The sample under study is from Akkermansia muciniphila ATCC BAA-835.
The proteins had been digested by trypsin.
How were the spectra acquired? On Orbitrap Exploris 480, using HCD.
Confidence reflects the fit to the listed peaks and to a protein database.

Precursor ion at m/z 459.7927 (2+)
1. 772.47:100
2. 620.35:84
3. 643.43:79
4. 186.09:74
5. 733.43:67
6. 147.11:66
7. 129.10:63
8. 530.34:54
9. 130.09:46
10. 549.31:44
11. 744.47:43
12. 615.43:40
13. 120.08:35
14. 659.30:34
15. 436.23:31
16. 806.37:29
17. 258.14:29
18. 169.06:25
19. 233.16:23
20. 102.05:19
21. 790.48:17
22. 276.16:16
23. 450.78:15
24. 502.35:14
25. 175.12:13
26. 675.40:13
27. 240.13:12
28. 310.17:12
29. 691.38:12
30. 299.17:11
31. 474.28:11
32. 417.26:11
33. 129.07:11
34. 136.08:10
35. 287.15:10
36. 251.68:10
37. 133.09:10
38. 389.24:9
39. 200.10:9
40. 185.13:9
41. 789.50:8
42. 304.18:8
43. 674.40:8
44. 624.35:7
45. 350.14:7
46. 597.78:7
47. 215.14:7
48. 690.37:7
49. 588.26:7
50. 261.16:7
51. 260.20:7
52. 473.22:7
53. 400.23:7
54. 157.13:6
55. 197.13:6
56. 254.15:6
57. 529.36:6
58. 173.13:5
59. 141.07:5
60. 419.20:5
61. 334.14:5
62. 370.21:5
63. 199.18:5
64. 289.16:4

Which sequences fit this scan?
FRLILEK [secure]

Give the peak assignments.
102.05  E immonium
120.08  F immonium
129.10  y1-H2O
130.09  y1-NH3
147.11  y1
258.14  y2-H2O
276.16  y2
287.15  b2-NH3
304.18  b2
389.24  y3
400.23  b3-NH3
417.26  b3
450.78  prec-H2O(2+)
502.35  a4
530.34  b4
615.43  a5
643.43  b5
744.47  a6
772.47  b6

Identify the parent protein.
KH domain protein (Amuc_1820, B2UN27), residues 41 to 47.

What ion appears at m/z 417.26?
At m/z 417.26: b3, corresponding to the first 3 residues (FRL), charge 1+.